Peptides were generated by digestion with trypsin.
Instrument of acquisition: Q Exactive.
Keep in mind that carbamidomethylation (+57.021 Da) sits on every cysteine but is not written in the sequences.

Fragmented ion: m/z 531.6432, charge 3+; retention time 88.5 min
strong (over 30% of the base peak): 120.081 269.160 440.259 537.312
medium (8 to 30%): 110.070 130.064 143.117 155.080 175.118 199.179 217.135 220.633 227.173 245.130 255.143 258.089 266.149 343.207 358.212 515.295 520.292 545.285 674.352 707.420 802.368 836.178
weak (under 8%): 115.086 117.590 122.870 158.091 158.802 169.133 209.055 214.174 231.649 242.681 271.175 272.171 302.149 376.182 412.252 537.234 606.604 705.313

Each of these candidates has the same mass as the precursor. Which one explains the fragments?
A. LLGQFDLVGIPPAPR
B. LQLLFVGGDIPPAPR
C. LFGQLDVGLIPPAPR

Selected: A, LLGQFDLVGIPPAPR.

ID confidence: 99%
Assigned peaks:
120.081 → imm F
158.091 → y1-17
175.118 → y1
199.179 → a2
220.633 → y4(2+)
227.173 → b2
255.143 → y2-17
266.149 → internal PPA
269.160 → y5(2+)
272.171 → y2
343.207 → y3
376.182 → internal FDL
412.252 → b4
440.259 → y4
537.312 → y5
674.352 → b6
707.420 → y7
Probable co-eluting peptide: IMLMPGFPCPLCR, charge 3, m/z 531.26; its peaks: b2 245.130, b3 358.212, y4 545.285, y5 705.313, y6 802.368